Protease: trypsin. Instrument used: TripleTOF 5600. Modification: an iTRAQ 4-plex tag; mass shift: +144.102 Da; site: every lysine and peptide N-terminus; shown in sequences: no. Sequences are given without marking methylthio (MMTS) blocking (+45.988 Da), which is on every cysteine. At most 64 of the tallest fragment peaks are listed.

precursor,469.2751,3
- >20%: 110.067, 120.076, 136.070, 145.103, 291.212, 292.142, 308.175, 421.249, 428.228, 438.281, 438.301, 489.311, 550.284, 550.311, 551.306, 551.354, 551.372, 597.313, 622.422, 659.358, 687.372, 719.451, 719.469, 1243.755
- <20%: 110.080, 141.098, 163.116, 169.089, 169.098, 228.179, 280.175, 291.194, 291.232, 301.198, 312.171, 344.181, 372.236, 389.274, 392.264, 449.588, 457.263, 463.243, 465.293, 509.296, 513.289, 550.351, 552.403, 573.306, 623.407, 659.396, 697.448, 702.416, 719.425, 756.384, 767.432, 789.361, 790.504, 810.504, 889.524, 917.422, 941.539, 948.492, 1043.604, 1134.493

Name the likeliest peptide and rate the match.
{"YIEHPALFK": 0.99}

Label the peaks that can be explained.
- a1, 280.175
- y1, 291.212
- b1, 308.175
- b4^2, 344.181
- b2, 421.249
- b6^2, 428.228
- y2, 438.281
- y3, 551.372
- a4, 659.358
- b4, 687.372
- y5, 719.451

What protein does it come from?
Uncharacterized protein T5M16.14 (T5M16.14, Q9CAQ1), residues 683 to 691; it is shared, with other genes numbering 4.

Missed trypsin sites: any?
It has none.

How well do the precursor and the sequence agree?
Calc. m/z 469.2742, error +1.8 ppm.